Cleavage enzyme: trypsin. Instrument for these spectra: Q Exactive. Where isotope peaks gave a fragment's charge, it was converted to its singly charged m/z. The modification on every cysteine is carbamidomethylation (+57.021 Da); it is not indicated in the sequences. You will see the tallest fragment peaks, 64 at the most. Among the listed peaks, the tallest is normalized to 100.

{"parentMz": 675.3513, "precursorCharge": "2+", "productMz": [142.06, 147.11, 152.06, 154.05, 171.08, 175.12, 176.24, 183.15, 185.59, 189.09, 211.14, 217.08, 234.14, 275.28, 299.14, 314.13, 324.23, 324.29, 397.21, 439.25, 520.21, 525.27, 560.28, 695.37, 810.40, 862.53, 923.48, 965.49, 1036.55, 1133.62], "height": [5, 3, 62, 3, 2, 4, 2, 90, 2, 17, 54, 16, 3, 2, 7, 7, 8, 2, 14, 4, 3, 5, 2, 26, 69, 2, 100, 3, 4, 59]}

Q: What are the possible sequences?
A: {"SEPILN[Deamidated]GLQYSK": 0.99}

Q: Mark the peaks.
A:
y(1): 147.11
int PI-CO: 183.15
a(2): 189.09
int PI: 211.14
b(2): 217.08
y(2): 234.14
b(3): 314.13
int PIL: 324.23
y(3): 397.21
int PILN[Deamidated]: 439.25
y(4): 525.27
y(6): 695.37
y(7): 810.40
y(8): 923.48
y(9): 1036.55
y(10): 1133.62

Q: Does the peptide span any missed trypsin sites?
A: Missed sites: 0.

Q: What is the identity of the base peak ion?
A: m/z 923.48 is labelled y(8), which refers to the last 8 residues (LNGLQYSK), charge 1+.

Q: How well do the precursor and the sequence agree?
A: Compared with the calculated m/z (675.3510), the error amounts to +0.4 ppm.